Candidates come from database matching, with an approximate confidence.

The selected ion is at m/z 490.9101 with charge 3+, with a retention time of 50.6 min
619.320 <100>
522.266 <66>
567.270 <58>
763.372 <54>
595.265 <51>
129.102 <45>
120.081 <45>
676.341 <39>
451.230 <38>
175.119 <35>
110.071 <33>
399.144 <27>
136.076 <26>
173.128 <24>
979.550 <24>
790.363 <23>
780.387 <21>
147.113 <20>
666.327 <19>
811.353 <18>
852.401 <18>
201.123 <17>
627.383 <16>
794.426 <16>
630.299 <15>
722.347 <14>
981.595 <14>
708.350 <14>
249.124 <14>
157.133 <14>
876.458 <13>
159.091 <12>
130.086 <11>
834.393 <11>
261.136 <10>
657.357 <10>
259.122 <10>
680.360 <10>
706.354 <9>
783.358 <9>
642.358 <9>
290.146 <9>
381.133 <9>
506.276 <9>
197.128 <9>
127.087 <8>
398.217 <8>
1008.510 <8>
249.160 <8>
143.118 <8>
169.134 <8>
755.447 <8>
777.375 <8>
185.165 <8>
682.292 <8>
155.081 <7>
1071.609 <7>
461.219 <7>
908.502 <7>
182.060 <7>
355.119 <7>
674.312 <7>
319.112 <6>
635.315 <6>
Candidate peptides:
- C[Carbamidomethyl]THPVLSGPAFER (confidence 99%)
Mods: carbamidomethylation on C1; Calculated mass: 1469.7085 Da; Error: -0.0 ppm; Explained intensity: 58%; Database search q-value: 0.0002; Precursor neutral mass: 1469.708 Da; Peptide ends: one end was not made by the enzyme; Order not fixed by the main ion series: C1-H3, P4-V5, F11-E12
Peak identities:
619.320 <100> y5
522.266 <66> y4
567.270 <58> a5
763.372 <54> y7
595.265 <51> b5
129.102 <45> ?
120.081 <45> imm(F)
676.341 <39> y6
451.230 <38> y3
175.119 <35> y1
110.071 <33> imm(H)
399.144 <27> b3
136.076 <26> ?
173.128 <24> internal-LS-CO
979.550 <24> ?
790.363 <23> ?
780.387 <21> ?
147.113 <20> ?
666.327 <19> ?
811.353 <18> ?
852.401 <18> b8
201.123 <17> internal-LS
627.383 <16> ?
794.426 <16> ?
630.299 <15> ?
722.347 <14> ?
981.595 <14> ?
708.350 <14> b6
249.124 <14> ?
157.133 <14> ?
876.458 <13> y8
159.091 <12> ?
130.086 <11> ?
834.393 <11> b8-H2O
261.136 <10> ?
657.357 <10> ?
259.122 <10> ?
680.360 <10> a6
706.354 <9> ?
783.358 <9> ?
642.358 <9> ?
290.146 <9> ?
381.133 <9> b3-H2O
506.276 <9> ?
197.128 <9> internal-PV
127.087 <8> internal-GP-CO
398.217 <8> ?
1008.510 <8> ?
249.160 <8> ?
143.118 <8> ?
169.134 <8> internal-PV-CO
755.447 <8> ?
777.375 <8> b7-H2O
185.165 <8> ?
682.292 <8> ?
155.081 <7> internal-GP
1071.609 <7> ?
461.219 <7> ?
908.502 <7> ?
182.060 <7> ?
355.119 <7> ?
674.312 <7> ?
319.112 <6> ?
635.315 <6> ?

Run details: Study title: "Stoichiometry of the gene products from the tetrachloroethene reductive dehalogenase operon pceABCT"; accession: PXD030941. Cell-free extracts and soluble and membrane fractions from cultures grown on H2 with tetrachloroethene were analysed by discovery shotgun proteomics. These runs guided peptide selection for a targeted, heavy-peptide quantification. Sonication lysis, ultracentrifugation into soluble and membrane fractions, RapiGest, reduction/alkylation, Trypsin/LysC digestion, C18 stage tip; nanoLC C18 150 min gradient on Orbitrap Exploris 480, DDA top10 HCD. enzyme=trypsin. The instrument was Orbitrap Exploris 480.